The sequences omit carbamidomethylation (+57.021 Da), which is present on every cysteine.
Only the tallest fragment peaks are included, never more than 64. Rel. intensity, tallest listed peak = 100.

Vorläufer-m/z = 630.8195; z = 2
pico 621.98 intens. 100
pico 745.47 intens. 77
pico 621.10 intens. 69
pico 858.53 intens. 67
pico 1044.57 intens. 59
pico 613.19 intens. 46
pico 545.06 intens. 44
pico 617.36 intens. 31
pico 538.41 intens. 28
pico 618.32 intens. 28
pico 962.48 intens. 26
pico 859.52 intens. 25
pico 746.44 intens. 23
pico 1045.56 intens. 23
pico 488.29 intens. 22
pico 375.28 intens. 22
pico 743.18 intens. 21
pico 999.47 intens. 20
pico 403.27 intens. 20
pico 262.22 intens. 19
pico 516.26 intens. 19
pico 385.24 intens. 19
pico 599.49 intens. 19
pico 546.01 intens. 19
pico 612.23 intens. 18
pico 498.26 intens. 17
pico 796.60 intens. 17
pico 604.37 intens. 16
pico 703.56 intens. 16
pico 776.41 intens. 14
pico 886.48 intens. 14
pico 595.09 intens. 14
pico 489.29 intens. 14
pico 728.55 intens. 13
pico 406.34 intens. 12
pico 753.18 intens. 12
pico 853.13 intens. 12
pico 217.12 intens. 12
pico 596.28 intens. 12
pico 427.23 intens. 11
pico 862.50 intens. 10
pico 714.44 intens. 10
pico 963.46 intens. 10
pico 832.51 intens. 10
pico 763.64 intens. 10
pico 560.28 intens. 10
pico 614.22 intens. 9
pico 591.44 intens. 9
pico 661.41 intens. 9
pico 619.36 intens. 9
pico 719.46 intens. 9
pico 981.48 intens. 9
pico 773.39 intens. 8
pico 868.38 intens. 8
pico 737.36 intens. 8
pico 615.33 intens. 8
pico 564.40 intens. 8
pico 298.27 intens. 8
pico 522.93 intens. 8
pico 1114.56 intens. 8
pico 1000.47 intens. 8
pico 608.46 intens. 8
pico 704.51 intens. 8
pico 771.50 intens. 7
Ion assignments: [(262.22, "y2"), (375.28, "y3"), (488.29, "y4"), (617.36, "y5"), (745.47, "y6"), (858.53, "y7"), (1044.57, "y9"), (522.93, "y9 2+"), (217.12, "b2"), (403.27, "b4"), (516.26, "b5"), (773.39, "b7"), (886.48, "b8"), (999.47, "b9"), (1114.56, "b10"), (385.24, "b4-H2O"), (498.26, "b5-H2O"), (868.38, "b8-H2O"), (981.48, "b9-H2O"), (621.98, "precursor-H2O 2+"), (746.44, "y6 13C"), (859.52, "y7 13C"), (1000.47, "b9 13C"), (1045.56, "y9 13C")]
Candidate peptides: {"TDGEIQELIDK": "99%"}
Mods: none
Calculated monoisotopic mass: 1259.6245 Da
Explained intensity: 50%
Bond coverage: 8 of 10

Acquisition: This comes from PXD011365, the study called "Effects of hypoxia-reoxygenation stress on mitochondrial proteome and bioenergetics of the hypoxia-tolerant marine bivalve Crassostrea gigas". Sample origin: Magallana gigas. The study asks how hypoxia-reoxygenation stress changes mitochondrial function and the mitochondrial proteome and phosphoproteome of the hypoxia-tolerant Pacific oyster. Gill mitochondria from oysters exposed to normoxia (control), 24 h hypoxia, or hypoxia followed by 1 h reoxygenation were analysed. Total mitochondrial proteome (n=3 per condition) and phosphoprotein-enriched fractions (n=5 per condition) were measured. Conditions of this sample: material: gill mitochondria; extract: phosphoprotein-enriched mitochondrial proteins. Protease for the digest: trypsin. The technique used to fragment the peptides was CID. Expect fragment mass errors of up to 0.5 m/z.